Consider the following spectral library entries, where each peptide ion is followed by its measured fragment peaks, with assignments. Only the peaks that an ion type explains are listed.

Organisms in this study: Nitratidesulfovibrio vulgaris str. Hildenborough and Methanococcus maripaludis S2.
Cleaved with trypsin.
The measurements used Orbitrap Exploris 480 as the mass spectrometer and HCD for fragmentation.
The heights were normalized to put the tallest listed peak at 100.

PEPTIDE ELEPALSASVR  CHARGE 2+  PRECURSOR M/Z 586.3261
102.06 Th, 26 (a1)
175.12 Th, 22 (y1)
215.14 Th, 30 (a2)
243.13 Th, 22 (b2)
400.74 Th, 36 (y8^2)
519.29 Th, 33 (y5)
632.37 Th, 24 (y6)
783.44 Th, 17 (y8-NH3)
800.47 Th, 100 (y8)
929.50 Th, 18 (y9)
Match confidence: very strong, 98%

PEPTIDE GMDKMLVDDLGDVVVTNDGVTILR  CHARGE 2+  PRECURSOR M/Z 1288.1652
175.12 Th, 37 (y1)
432.20 Th, 36 (b4)
563.23 Th, 56 (b5)
658.43 Th, 89 (y6)
676.32 Th, 70 (b6)
775.38 Th, 86 (b7)
890.42 Th, 66 (b8)
988.54 Th, 66 (y9)
1087.60 Th, 100 (y10)
1186.69 Th, 51 (y11)
1279.66 Th, 52 (precursor-NH3^2)
1285.76 Th, 37 (y12)
1457.81 Th, 51 (y14)
1553.85 Th, 55 (y15-NH3)
Match confidence: very strong, 99%

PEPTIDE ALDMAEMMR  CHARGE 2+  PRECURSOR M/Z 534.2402
104.05 Th, 2 (immonium M)
157.13 Th, 60 (a2)
175.12 Th, 6 (y1)
185.13 Th, 22 (b2)
201.09 Th, 1 (int. AE)
201.12 Th, 1 (int. LD-CO)
219.08 Th, 5 (int. DM-CO)
229.12 Th, 4 (int. LD)
247.08 Th, 3 (int. DM)
289.13 Th, 2 (y2-NH3)
300.16 Th, 24 (b3)
306.16 Th, 3 (y2)
318.11 Th, 3 (int. DMA)
332.13 Th, 2 (int. MAE)
420.18 Th, 3 (y3-NH3)
431.19 Th, 1 (b4)
437.20 Th, 11 (y3)
447.16 Th, 3 (int. DMAE)
566.24 Th, 19 (y4)
620.25 Th, 1 (y5-NH3)
637.28 Th, 42 (y5)
768.32 Th, 37 (y6)
865.34 Th, 4 (y7-H2O)
866.32 Th, 3 (y7-NH3)
883.35 Th, 100 (y7)
Match confidence: very strong, 99%

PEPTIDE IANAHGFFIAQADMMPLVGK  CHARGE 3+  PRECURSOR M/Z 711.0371
101.07 Th, 30 (immonium Q)
104.05 Th, 14 (immonium M)
110.07 Th, 9 (immonium H)
120.08 Th, 27 (immonium F)
129.10 Th, 58 (y1-H2O)
147.11 Th, 16 (y1)
157.13 Th, 8 (a2)
183.15 Th, 10 (int. PL-CO)
185.13 Th, 9 (b2)
187.07 Th, 10 (int. AD)
200.10 Th, 27 (int. AQ)
204.13 Th, 33 (y2)
211.15 Th, 14 (int. PL)
303.20 Th, 23 (y3)
310.21 Th, 12 (int. PLV)
429.72 Th, 10 (b8^2)
486.26 Th, 10 (b9^2)
507.27 Th, 13 (b5)
513.34 Th, 85 (y5)
536.27 Th, 20 (y10-H2O^2)
564.29 Th, 10 (b6)
644.38 Th, 24 (y6)
678.84 Th, 8 (b13^2)
775.43 Th, 32 (y7)
830.44 Th, 16 (a8)
841.40 Th, 10 (b8-NH3)
858.43 Th, 100 (b8)
890.45 Th, 49 (y8)
961.49 Th, 54 (y9)
971.51 Th, 62 (b9)
1042.55 Th, 41 (b10)
1072.52 Th, 13 (y10-NH3)
1089.55 Th, 13 (y10)
Match confidence: very strong, 99%

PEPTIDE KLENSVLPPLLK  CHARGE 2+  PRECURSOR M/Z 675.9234
102.06 Th, 9 (immonium E)
129.10 Th, 100 (y1-H2O)
130.09 Th, 14 (y1-NH3)
147.11 Th, 31 (y1)
242.19 Th, 8 (b2)
260.20 Th, 22 (y2)
308.20 Th, 6 (int. LPP)
421.28 Th, 8 (int. LPPL)
441.26 Th, 12 (b8^2)
470.34 Th, 8 (y4)
567.39 Th, 64 (y5)
667.40 Th, 7 (precursor-NH3^2)
671.38 Th, 9 (b6)
680.47 Th, 12 (y6)
784.46 Th, 34 (b7)
980.62 Th, 10 (y9)
1091.65 Th, 20 (b10)
1109.65 Th, 19 (y10)
1204.73 Th, 8 (b11)
1222.74 Th, 13 (y11)
Match confidence: very strong, 99%